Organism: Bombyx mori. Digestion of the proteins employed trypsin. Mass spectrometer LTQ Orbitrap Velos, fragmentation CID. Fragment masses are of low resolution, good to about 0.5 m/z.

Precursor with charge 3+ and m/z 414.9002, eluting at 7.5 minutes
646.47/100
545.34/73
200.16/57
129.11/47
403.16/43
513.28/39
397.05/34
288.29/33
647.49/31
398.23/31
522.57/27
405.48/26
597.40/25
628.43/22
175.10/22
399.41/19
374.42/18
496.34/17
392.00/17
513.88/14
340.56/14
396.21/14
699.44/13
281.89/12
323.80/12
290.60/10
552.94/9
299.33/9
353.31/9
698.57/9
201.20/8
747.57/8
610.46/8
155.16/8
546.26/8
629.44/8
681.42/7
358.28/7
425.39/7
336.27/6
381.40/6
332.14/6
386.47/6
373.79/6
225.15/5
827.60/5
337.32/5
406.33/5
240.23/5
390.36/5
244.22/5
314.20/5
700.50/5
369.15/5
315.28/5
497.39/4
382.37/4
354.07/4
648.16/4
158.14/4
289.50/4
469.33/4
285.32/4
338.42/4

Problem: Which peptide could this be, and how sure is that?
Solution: AKPQATTEQLR (99%)

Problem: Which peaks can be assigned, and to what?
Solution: {"y1": 175.10, "y2": 288.29, "y4": 545.34, "y5": 646.47, "y5(2+)": 323.80, "y6": 747.57, "y6(2+)": 374.42, "y9(2+)": 522.57, "b2": 200.16, "b4": 425.39, "b5": 496.34, "b6": 597.40, "b6(2+)": 299.33, "b7": 698.57, "b8": 827.60, "y1-NH3": 158.14, "y5-H2O": 628.43, "b7-NH3": 681.42, "b8-H2O(2+)": 405.48, "b9-H2O(2+)": 469.33, "b5 iso1": 497.39, "y4 iso1": 546.26, "y5-H2O iso1": 629.44, "y5 iso1": 647.49}